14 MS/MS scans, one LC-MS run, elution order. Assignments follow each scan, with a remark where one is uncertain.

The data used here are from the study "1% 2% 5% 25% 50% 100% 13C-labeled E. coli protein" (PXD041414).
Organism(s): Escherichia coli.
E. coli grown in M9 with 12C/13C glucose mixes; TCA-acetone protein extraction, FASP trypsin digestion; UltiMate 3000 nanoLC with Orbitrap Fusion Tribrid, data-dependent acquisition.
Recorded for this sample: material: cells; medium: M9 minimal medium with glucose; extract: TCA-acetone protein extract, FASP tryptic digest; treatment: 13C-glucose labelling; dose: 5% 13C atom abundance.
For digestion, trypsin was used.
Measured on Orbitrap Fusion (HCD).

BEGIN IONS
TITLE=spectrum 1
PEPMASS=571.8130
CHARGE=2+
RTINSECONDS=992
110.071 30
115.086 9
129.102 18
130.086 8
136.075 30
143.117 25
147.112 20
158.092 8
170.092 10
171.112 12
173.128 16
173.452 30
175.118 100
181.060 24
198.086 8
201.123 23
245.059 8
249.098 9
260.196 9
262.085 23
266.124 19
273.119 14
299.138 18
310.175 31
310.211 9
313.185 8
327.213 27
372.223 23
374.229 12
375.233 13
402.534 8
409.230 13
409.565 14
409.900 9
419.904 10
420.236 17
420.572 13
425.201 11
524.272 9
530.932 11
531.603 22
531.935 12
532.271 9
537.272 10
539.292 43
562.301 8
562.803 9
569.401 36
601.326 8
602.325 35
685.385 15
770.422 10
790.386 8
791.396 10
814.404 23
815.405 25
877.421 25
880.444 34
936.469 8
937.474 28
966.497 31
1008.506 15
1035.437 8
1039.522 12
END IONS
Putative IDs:
1) GIRPDQALDR via the M+2 peak (50%)
Assigned peaks:
- a2, 143.12
- y1-NH3, 158.09
- b2, 171.11
- y1, 175.12
- y2-NH3, 273.12
- int(QAL), 313.19
- b3, 327.21
- b5, 539.29
- y5, 602.33
- y7, 814.40
- y7 iso1, 815.41
- b9, 966.50

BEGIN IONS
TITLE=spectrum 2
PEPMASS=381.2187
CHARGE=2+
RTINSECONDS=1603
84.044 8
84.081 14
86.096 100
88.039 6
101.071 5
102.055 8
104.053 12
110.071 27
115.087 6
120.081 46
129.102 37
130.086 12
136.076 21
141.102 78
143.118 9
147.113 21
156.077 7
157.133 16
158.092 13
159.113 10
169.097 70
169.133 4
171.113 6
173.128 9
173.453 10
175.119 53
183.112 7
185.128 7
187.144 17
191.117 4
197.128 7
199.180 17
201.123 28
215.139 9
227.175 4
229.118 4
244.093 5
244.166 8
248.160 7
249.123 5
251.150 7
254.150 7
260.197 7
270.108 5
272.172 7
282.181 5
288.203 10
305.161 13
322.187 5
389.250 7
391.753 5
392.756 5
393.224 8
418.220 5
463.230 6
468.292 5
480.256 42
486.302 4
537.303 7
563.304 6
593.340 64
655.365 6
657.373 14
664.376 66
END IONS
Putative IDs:
1) PALSAFR (99%)
Calculated mass: 760.4232 Da; Intensity explained: 60%; Protein: Phosphoribosylformylglycinamidine synthase (purL, Q8XA46); Location: 9-15; Termini: one end was not made by the enzyme
Assigned peaks:
- imm L/I, 86.10
- imm F, 120.08
- a2, 141.10
- int(AL-CO), 157.13
- y1-NH3, 158.09
- b2, 169.10
- int(LS-CO), 173.13
- y1, 175.12
- int(LS-H2O), 183.11
- int(AL), 185.13
- int(LS), 201.12
- b3, 282.18
- y2-NH3, 305.16
- y2, 322.19
- y3, 393.22
- y4-NH3, 463.23
- y4, 480.26
- y5, 593.34
- y6, 664.38

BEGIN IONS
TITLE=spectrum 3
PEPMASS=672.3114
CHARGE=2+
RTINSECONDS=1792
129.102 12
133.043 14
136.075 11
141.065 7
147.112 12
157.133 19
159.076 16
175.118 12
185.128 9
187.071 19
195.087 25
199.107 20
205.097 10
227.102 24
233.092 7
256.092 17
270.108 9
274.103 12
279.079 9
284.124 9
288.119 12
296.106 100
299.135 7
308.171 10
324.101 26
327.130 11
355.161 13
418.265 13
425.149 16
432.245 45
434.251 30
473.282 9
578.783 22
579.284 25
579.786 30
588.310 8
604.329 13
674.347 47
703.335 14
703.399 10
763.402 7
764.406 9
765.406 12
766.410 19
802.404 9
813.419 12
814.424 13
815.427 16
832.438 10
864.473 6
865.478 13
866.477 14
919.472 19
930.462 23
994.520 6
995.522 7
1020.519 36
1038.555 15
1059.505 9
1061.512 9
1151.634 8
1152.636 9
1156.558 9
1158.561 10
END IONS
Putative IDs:
1) C(cam)YTSEVADSALK (99%)
Calculated mass: 1342.6075 Da; Intensity explained: 32%; Protein: Bifunctional aspartokinase/homoserine dehydrogenase 2 (metL, P00562); Location: 363-374; Termini: one end was not made by the enzyme
Assigned peaks:
- y1-H2O, 129.10
- a1, 133.04
- imm Y, 136.08
- y1, 147.11
- int(ADS-H2O), 256.09
- int(ADS), 274.10
- a2, 296.11
- b2, 324.10
- y4, 418.27
- b3, 425.15
- y6, 604.33
- y7, 703.40
- y8-H2O, 814.42
- y8, 832.44
- y9, 919.47
- y10, 1020.52

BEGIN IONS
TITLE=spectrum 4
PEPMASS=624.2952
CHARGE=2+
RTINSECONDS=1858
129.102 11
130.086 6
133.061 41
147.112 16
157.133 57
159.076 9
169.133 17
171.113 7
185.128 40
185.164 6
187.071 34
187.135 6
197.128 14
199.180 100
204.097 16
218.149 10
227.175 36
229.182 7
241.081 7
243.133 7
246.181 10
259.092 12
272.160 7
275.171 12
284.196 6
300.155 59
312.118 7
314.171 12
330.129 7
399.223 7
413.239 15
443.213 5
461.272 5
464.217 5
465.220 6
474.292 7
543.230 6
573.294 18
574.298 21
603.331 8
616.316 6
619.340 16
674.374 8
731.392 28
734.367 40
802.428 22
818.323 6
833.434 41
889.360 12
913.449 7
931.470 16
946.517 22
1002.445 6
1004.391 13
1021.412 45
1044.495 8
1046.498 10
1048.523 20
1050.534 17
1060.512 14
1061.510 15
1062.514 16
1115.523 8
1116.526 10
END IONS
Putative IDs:
1) LLGSFNHGSMAN (70%)
Assigned peaks:
- y1, 133.06
- y2-NH3, 187.07
- a2, 199.18
- y2, 204.10
- b2, 227.18
- b3, 284.20
- b9, 913.45
- y10-NH3, 1004.39
- y10, 1021.41
- b10, 1044.50
- b11, 1115.52
- b11 iso1, 1116.53

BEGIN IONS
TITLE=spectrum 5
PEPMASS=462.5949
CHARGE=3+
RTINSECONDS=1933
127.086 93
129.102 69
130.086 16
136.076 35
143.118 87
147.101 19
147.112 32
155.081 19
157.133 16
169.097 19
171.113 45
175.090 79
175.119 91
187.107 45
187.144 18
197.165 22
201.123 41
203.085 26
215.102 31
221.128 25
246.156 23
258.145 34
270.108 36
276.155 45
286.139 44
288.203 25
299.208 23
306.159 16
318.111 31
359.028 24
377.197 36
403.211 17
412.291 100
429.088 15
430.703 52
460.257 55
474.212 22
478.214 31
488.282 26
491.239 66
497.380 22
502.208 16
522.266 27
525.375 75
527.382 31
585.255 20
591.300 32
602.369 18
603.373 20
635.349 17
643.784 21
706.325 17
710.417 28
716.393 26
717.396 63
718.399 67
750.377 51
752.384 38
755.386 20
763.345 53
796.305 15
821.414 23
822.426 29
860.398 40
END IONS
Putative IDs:
1) KAVLLPGDLSDEK via the M+1 peak (99%)
Calculated mass: 1383.7609 Da; Intensity explained: 32%; Protein: Uncharacterized oxidoreductase YghA (yghA, P0AG85); Location: 101-113
Assigned peaks:
- y1-H2O, 129.10
- y1-NH3, 130.09
- y1, 147.11
- y2-H2O, 258.15
- int(PGD), 270.11
- y2, 276.16
- int(GDL), 286.14
- b3, 299.21
- b4, 412.29
- y8(2+), 430.70
- y4, 478.21
- a5, 497.38
- b5, 525.38
- int(PGDLSD), 585.26
- y5, 591.30
- y6, 706.33
- y7, 763.35
- y8, 860.40

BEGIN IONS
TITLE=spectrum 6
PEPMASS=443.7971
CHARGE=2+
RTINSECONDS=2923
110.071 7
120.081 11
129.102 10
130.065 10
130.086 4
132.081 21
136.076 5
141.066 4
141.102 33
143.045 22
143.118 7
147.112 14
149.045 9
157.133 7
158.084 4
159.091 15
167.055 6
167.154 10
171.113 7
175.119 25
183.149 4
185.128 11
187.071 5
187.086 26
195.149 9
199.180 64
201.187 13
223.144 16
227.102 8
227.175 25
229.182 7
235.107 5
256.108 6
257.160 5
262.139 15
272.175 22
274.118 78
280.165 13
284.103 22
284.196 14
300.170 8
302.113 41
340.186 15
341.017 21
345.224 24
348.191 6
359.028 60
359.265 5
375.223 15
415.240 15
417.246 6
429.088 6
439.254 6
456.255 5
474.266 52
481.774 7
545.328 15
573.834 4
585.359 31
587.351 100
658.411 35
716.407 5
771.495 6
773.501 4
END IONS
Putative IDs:
1) LLLAVIDK via the M+2 peak (90%)
Calculated mass: 883.5743 Da; Intensity explained: 19%; Protein: Holliday junction branch migration complex subunit RuvB (ruvB, P0A813); Location: 268-275
Assigned peaks:
- y1-H2O, 129.10
- y1-NH3, 130.09
- y1, 147.11
- a2, 199.18
- b2, 227.18
- y2, 262.14
- y3, 375.22
- y5, 545.33
- y6, 658.41
- y7, 771.50

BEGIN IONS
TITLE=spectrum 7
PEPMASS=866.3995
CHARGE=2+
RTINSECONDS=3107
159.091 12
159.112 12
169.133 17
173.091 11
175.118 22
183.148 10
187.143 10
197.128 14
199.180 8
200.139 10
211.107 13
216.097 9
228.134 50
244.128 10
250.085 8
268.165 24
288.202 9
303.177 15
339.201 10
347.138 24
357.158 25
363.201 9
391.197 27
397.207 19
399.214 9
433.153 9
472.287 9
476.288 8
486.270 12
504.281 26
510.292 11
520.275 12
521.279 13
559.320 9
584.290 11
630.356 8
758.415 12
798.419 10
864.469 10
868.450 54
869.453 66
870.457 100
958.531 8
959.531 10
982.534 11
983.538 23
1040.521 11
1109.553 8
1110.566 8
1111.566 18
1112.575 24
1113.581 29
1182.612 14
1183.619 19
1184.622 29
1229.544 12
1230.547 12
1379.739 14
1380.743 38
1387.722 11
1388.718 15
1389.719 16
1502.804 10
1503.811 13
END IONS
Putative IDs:
1) WMDWANQTLSNAHR via the M+2 peak (85%)
Calculated mass: 1728.7791 Da; Intensity explained: 15%; Protein: Glutathione S-transferase GstB (gstB, P0ACA7); Location: 98-111
Assigned peaks:
- imm W, 159.09
- y1, 175.12
- y7-NH3(2+), 391.20
- b3, 433.15
- y5, 584.29
- y7, 798.42
- y9, 1040.52
- y10, 1111.57
- y10 iso1, 1112.58
- y10 iso2, 1113.58

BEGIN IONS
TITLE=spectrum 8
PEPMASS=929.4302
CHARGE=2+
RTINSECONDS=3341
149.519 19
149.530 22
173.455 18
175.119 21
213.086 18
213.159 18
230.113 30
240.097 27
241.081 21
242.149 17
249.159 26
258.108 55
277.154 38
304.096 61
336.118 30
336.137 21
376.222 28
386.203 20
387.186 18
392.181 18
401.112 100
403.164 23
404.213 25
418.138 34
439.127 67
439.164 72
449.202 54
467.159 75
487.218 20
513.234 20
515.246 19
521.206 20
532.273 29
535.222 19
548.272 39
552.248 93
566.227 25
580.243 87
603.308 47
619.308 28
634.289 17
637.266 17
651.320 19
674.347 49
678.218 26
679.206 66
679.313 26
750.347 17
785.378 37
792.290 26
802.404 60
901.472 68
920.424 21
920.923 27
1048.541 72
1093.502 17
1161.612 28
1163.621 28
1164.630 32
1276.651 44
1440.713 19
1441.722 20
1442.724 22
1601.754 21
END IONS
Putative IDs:
1) QEC(cam)YDLFVQAAQQEK via the M+1 peak (99%)
Calculated mass: 1855.8411 Da; Intensity explained: 44%; Protein: Ribonucleoside-diphosphate reductase 1 subunit beta (nrdB, P69925); Location: 271-285
Assigned peaks:
- a2, 230.11
- b2-H2O, 240.10
- b2-NH3, 241.08
- b2, 258.11
- y3-H2O, 386.20
- y3-NH3, 387.19
- int(YDL), 392.18
- b3-NH3, 401.11
- y3, 404.21
- b3, 418.14
- int(C(cam)YD), 439.13
- y4-NH3, 515.25
- y4, 532.27
- y5, 603.31
- y6, 674.35
- b5-H2O, 678.22
- b5-NH3, 679.21
- y7-NH3, 785.38
- b6-NH3, 792.29
- y7, 802.40
- y8, 901.47
- y9, 1048.54
- y11, 1276.65

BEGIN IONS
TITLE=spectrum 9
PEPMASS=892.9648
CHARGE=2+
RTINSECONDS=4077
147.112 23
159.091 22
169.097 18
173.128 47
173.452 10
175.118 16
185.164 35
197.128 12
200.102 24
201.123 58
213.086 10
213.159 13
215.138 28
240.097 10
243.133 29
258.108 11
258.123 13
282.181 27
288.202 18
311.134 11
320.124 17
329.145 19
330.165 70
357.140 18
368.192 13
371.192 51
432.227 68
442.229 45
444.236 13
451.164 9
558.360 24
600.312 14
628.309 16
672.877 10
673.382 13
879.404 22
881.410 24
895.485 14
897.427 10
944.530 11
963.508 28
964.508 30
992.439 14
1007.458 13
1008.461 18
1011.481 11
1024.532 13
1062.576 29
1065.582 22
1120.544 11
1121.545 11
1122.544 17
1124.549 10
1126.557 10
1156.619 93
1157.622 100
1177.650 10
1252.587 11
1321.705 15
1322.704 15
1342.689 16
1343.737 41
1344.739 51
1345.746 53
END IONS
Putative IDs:
1) LEQAWPDSLADGQLIK via the M+1 peak (99%)
Calculated mass: 1782.9152 Da; Intensity explained: 33%; Protein: Glucans biosynthesis glucosyltransferase H (mdoH, P62518); Location: 55-70
Assigned peaks:
- y1, 147.11
- imm W, 159.09
- a2, 215.14
- b2, 243.13
- int(EQA-H2O), 311.13
- int(EQA), 329.15
- b3, 371.19
- b4, 442.23
- y5, 558.36
- a5, 600.31
- b5, 628.31
- y6, 673.38
- y9, 944.53
- y11, 1156.62
- y11 iso1, 1157.62
- y12, 1342.69

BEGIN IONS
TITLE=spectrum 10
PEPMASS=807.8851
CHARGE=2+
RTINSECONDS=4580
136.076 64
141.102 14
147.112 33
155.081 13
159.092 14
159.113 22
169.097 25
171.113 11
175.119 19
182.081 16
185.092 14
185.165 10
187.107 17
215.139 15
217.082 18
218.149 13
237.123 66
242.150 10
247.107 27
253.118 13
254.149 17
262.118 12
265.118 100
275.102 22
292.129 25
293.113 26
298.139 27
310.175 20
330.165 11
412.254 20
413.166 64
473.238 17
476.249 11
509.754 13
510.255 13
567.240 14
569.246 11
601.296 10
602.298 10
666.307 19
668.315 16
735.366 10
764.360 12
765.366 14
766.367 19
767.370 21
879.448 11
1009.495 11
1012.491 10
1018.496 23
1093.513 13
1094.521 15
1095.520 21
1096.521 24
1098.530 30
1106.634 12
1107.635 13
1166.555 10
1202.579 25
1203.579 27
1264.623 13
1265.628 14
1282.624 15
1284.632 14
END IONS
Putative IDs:
1) TYFPSPWSGLMEAK via the M+1 peak (70%)
Assigned peaks:
- imm Y, 136.08
- y1, 147.11
- imm W, 159.09
- y2, 218.15
- a2, 237.12
- b2-H2O, 247.11
- b2, 265.12
- y3-NH3, 330.17
- y9(2+), 509.75
- y9(2+) iso1, 510.26
- y7, 735.37
- y9, 1018.50
- y11, 1202.58
- y11 iso1, 1203.58

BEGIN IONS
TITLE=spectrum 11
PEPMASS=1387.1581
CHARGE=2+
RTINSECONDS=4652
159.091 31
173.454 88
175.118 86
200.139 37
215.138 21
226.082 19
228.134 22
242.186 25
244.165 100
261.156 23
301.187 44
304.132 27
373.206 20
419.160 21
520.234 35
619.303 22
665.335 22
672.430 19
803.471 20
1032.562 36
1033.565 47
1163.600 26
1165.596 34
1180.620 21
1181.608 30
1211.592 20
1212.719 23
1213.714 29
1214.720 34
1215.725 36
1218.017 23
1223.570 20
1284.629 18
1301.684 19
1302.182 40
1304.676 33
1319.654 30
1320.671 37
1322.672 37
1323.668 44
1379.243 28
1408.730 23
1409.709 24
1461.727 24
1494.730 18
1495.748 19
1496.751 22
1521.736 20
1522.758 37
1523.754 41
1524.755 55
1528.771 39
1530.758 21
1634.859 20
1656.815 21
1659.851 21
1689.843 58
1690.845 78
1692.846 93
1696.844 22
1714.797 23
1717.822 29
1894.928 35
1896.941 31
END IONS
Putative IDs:
1) M(ox)GVDVMEVGFPVSSPGDFESVQTIAR via the M+3 peak (60%)
Assigned peaks:
- y1, 175.12
- b3, 304.13
- b4, 419.16
- y12, 1319.65
- y16, 1689.84
- y16 iso1, 1690.85

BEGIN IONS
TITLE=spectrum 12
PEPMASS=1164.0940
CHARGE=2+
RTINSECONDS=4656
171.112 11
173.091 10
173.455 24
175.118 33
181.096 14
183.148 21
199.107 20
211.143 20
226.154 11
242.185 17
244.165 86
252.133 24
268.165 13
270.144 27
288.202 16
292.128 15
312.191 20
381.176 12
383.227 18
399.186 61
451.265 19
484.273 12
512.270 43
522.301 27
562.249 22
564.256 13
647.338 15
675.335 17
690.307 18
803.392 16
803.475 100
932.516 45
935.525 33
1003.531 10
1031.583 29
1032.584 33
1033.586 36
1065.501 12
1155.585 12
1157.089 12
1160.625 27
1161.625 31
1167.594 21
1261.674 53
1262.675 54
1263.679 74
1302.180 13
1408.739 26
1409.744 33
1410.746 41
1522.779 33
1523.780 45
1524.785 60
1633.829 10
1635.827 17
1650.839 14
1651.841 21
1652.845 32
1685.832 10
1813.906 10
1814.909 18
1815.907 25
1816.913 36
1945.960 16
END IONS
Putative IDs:
1) IPTAEYQNFTEVEPALAYLR via the M+2 peak (99%)
Calculated mass: 2324.1689 Da; Intensity explained: 76%; Protein: Phosphoribosylamine--glycine ligase (purD, Q8X612); Location: 117-136
Assigned peaks:
- y1, 175.12
- a2, 183.15
- b2, 211.14
- int(PTA-H2O), 252.13
- int(PTA), 270.14
- y2, 288.20
- b3, 312.19
- b4, 383.23
- int(PTAE), 399.19
- y3, 451.27
- a5, 484.27
- b5, 512.27
- y4, 522.30
- int(PTAEY), 562.25
- a6, 647.34
- b6, 675.34
- int(PTAEYQ), 690.31
- b7, 803.39
- y7, 803.48
- y8, 932.52
- y9, 1031.58
- y9 iso1, 1032.58
- y9 iso2, 1033.59
- y10, 1160.63
- y10 iso1, 1161.63
- y11, 1261.67
- y11 iso1, 1262.68
- y11 iso2, 1263.68
- y12, 1408.74
- y12 iso1, 1409.74
- y12 iso2, 1410.75
- y13, 1522.78
- y13 iso1, 1523.78
- y13 iso2, 1524.79
- y14-NH3, 1633.83
- y14, 1650.84
- y14 iso1, 1651.84
- y14 iso2, 1652.85
- y15, 1813.91
- y15 iso1, 1814.91
- y15 iso2, 1815.91
- y15 iso3, 1816.91

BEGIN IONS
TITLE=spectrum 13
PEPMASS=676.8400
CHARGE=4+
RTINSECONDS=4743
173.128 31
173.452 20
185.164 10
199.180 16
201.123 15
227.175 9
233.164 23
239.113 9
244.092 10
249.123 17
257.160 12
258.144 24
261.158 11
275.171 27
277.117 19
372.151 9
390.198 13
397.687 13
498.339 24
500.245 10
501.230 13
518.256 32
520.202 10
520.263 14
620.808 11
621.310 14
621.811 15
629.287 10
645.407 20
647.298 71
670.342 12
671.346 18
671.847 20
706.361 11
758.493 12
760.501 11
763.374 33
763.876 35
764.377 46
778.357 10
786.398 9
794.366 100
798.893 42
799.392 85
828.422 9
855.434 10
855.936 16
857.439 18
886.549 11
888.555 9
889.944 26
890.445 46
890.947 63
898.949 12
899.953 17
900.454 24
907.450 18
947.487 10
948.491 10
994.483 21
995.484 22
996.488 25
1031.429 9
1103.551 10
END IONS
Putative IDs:
1) LITHTFDFQHVADAISLFEQDQK via the M+1 peak (99%)
Calculated mass: 2702.3340 Da; Intensity explained: 79%; Protein: Starvation-sensing protein RspB (rspB, P38105); Location: 306-328
Assigned peaks:
- int(IS-CO), 173.13
- a2, 199.18
- int(IS), 201.12
- b2, 227.18
- int(LF-CO), 233.16
- int(TH), 239.11
- int(QD), 244.09
- int(TF), 249.12
- y2-H2O, 257.16
- y2-NH3, 258.14
- int(LF), 261.16
- y2, 275.17
- int(FE), 277.12
- int(QDQ), 372.15
- y3, 390.20
- y6(2+), 397.69
- y4-H2O, 500.25
- y4-NH3, 501.23
- y4, 518.26
- int(FEQD), 520.20
- b10(2+), 620.81
- b10(2+) iso1, 621.31
- b10(2+) iso2, 621.81
- y5-H2O, 629.29
- y5, 647.30
- b11(2+), 670.34
- b13(2+), 763.37
- b13(2+) iso1, 763.88
- b13(2+) iso2, 764.38
- y6, 794.37
- b14(2+), 798.89
- b14(2+) iso1, 799.39
- b7, 828.42
- b15(2+), 855.43
- b15(2+) iso1, 855.94
- b16-H2O(2+), 889.94
- b16-NH3(2+), 890.45
- b16-NH3(2+) iso1, 890.95
- b16(2+), 898.95
- y7, 907.45
- y8, 994.48
- y8 iso1, 995.48
- y8 iso2, 996.49
- b9, 1103.55

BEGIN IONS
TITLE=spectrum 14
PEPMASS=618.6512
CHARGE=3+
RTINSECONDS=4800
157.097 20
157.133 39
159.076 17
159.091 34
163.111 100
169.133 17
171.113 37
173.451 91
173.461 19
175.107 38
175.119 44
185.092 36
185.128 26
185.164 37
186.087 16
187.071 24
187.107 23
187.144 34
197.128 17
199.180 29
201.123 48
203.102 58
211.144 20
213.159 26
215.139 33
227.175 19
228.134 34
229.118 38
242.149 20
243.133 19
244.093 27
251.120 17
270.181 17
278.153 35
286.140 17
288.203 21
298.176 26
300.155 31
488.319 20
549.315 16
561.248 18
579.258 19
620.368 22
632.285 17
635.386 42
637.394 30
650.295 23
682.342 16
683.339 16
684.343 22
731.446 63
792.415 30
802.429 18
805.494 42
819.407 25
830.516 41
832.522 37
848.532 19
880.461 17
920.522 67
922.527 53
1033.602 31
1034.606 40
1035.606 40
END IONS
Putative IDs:
1) C(cam)GFTLANEEVINLLMK via the M+2 peak (80%)
Assigned peaks:
- y2, 278.15
- b5-H2O, 561.25
- b5, 579.26
- b6-H2O, 632.29
- b6, 650.30
- y6, 731.45
- y7, 830.52